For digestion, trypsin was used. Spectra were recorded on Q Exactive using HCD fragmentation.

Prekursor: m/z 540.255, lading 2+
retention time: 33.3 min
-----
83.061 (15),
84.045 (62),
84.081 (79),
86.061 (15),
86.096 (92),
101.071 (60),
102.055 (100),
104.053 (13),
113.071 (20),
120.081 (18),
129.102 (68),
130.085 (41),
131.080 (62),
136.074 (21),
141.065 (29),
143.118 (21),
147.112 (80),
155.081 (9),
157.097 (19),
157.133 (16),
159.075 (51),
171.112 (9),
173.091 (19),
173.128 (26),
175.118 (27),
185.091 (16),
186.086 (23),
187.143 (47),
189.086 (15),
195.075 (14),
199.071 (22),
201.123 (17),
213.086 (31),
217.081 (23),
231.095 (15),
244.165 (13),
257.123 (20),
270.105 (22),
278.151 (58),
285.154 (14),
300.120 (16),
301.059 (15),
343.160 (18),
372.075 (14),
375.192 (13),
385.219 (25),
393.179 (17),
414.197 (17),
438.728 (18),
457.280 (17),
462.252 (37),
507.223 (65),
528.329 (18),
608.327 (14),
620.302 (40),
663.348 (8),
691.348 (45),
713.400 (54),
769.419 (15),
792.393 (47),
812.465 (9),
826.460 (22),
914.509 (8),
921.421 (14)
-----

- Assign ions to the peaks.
  y1 (147.112), y2 (278.151), y3 (393.179), y4 (507.223), y5 (620.302), y6 (691.348), y7 (792.393), y8 (921.421), b2 (159.075), y1-18 (129.102), y1-17 (130.085), b2-18 (141.065), b3-18 (270.105), a2 (131.080), internal IND (343.160), internal AIND (414.197), immonium E-18 (84.045), immonium K-17 (84.081), immonium L/I (86.096), immonium E (102.055), immonium M (104.053)

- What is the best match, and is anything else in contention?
  ASETAINDMK
Confidence: 0.99
Close rivals: nothing close

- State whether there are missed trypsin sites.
  No, none.

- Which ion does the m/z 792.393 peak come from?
  Ion y7 is the peak at m/z 792.393: the last 7 residues (TAINDMK), charge 1+.

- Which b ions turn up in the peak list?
  b2.